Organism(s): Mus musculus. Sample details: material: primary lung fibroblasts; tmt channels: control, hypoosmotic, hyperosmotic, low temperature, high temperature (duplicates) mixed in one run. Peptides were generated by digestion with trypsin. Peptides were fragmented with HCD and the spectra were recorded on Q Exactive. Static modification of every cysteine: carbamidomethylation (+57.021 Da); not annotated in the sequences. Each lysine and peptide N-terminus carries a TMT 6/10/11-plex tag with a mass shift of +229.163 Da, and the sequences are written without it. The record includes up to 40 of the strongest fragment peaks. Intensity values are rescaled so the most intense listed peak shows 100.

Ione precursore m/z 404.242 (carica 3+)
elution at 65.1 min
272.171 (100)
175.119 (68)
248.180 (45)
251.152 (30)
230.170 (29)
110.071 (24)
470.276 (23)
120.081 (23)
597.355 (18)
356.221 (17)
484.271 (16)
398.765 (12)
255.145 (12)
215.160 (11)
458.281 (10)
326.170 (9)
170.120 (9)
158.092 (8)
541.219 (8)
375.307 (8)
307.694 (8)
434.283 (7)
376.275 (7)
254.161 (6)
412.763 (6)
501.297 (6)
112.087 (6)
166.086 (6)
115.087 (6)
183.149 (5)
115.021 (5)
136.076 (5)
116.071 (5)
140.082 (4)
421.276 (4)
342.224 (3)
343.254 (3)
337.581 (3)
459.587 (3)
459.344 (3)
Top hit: RDLPLDPR
Confidence in the match: confident
Theoretical neutral mass: 1209.7033 Da; Bond coverage: 6 of 7; Observed mass: 1209.704 Da
Assigned peaks:
m/z 272.17: y2
m/z 175.12: y1
m/z 251.15: b2 2+
m/z 230.17: tag ion
m/z 470.28: b6 2+
m/z 597.36: b3-NH3
m/z 356.22: b4 2+
m/z 484.27: b2-NH3
m/z 255.15: y2-NH3
m/z 326.17: internal-DLP
m/z 158.09: y1-NH3
m/z 307.69: b3 2+
m/z 254.16: y2-H2O
m/z 412.76: b5 2+
m/z 501.30: b2
m/z 112.09: immonium R-NH3